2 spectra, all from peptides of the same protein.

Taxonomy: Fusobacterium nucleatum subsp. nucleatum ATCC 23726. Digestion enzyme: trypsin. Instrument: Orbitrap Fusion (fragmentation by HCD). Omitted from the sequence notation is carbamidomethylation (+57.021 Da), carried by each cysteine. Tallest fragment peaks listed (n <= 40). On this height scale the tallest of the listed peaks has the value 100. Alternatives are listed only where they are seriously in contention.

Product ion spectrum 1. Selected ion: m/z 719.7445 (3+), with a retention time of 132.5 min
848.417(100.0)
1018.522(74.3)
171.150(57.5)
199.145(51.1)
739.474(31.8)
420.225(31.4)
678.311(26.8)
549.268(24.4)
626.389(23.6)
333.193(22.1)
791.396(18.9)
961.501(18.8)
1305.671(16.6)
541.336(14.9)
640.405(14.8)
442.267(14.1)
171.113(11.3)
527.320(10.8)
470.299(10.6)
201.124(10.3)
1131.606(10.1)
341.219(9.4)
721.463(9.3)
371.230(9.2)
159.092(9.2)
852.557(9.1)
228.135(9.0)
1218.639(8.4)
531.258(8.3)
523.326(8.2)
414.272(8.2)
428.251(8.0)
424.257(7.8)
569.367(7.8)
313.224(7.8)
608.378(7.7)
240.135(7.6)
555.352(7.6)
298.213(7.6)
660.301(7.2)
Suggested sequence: VVVTGLGLISSLGIGLEESWK [99%]
Fragment annotation: Imm-W (159.092), int GL (171.113), a2 (171.150), b2 (199.145), int VT (201.124), int GLG (228.135), b3 (298.213), y2 (333.193), int GLGL (341.219), int VTGL (371.230), y3 (420.225), y4-18 (531.258), y4 (549.268), b6 (569.367), b7-18 (608.378), b7 (626.389), y5-18 (660.301), y5 (678.311), b8-18 (721.463), b8 (739.474), y6 (791.396), y7 (848.417), b9 (852.557), y8 (961.501), y9 (1018.522), y10 (1131.606), y11 (1218.639), y12 (1305.671)

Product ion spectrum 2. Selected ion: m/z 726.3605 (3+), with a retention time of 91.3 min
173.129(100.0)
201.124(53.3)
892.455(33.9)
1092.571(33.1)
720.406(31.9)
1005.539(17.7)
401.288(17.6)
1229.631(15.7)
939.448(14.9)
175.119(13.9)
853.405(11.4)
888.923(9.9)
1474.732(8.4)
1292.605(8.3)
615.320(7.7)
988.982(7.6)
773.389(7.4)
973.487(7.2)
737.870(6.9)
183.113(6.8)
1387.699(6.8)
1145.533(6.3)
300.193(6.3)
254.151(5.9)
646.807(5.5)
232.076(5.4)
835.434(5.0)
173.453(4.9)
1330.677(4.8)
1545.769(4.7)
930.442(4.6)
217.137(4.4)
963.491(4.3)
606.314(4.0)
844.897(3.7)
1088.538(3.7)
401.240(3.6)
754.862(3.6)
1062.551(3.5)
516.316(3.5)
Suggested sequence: SIVTACASGTHSIGDGFDLIR [99%]
Fragment annotation: a2 (173.129), y1 (175.119), b2-18 (183.113), b2 (201.124), int AC (232.076), b3 (300.193), b4 (401.240), y3 (401.288), y4 (516.316), y11-18^2 (606.314), y11^2 (615.320), y6 (720.406), y14^2 (737.870), y15^2 (773.389), y7 (835.434), y16-17^2 (844.897), y16^2 (853.405), y17^2 (888.923), y8 (892.455), b10-18 (930.442), y18^2 (939.448), y19^2 (988.982), y9 (1005.539), y10 (1092.571), y11 (1229.631), y12 (1330.677), y13 (1387.699), y14 (1474.732), y15 (1545.769)

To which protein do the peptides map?
3-oxoacyl-[acyl-carrier-protein] synthase 2 (fabF, D5RC74).

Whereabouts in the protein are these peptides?
VVVTGLGLISSLGIGLEESWK (4-24), SIVTACASGTHSIGDGFDLIR (158-178).

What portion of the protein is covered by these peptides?
Of the 413 residues in the protein, the peptides cover 42, or 10%.